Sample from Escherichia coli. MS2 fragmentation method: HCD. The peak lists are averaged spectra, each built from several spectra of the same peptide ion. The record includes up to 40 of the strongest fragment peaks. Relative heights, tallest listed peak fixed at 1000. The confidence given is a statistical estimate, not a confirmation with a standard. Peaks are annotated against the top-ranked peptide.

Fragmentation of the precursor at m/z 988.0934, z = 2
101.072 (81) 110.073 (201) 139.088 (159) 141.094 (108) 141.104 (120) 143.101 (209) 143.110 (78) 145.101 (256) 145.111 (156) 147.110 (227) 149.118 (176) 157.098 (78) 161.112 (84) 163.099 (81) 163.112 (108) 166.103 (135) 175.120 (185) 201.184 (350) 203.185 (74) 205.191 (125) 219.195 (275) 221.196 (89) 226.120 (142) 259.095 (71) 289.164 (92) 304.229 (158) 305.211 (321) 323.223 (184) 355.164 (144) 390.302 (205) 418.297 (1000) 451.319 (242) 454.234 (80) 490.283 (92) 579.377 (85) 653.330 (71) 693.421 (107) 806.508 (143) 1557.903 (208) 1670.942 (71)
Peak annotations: 451.319: y1, 579.377: y2, 693.421: y3, 806.508: y4, 1557.903: y11, 418.297: b1, 390.302: a1, 355.164: int. PQE, 454.234: int. PQEV, 653.330: int. PQEVQA, 101.072: Imm-Q, 305.211: intact tag
Suggested sequence: [iTRAQ8plex]-LPQEVQAVLNQK[iTRAQ8plex], 90%
PTMs: an iTRAQ 8-plex tag on the N-terminus and an iTRAQ 8-plex tag on K12
Molecular formula: C74[13C]14H151N23[15N]2O25
Theoretical neutral mass: 1974.1723 Da
Matched intensity: 40%